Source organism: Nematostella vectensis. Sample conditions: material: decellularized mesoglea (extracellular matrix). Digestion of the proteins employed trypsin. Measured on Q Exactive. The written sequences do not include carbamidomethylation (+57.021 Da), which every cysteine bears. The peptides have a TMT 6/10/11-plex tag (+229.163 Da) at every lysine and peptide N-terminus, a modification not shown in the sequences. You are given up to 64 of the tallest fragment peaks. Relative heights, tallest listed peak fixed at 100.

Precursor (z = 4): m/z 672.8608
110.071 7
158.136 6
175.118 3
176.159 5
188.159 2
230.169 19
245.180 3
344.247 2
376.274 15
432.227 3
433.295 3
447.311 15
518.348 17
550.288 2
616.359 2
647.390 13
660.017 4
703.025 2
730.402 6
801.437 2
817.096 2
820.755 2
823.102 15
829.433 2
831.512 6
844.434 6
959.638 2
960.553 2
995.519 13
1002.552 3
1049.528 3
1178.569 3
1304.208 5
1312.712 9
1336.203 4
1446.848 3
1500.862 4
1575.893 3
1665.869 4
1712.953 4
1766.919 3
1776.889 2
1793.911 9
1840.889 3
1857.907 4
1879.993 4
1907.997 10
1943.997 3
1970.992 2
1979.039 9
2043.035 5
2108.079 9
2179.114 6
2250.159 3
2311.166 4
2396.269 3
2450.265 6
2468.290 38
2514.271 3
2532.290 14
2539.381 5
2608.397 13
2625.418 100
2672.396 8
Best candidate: ERENAM[+15.9949]HEKEELAEAAK (firm)
Modifications: oxidation on M6
Theoretical neutral mass: 2687.4157 Da
Matched intensity: 27%
Backbone bonds with an ion: 11 of 16
From protein: FERM domain-containing protein (NEMVEDRAFT_v1g247943, A7SXF9)
Residues: 408-424
Taxon: Nematostella vectensis
Residues the ladder does not order: E1-A5, K9-E10
Assignments: 376.274 = y1+ | 447.311 = y2+ | 518.348 = y3+ | 647.390 = y4+ | 831.512 = y6+ | 960.553 = y7+ | 1446.848 = y9+ | 1575.893 = y10+ | 1712.953 = y11+ | 829.433 = b5+ | 1857.907 = b11+ | 1970.992 = b12+ | 1049.528 = b7-CH4SO+ | 1178.569 = b8-CH4SO+ | 1793.911 = b11-CH4SO+ | 1840.889 = b11-NH3+ | 616.359 = a3+ | 801.437 = a5+ | 110.071 = immonium H | 230.169 = whole tag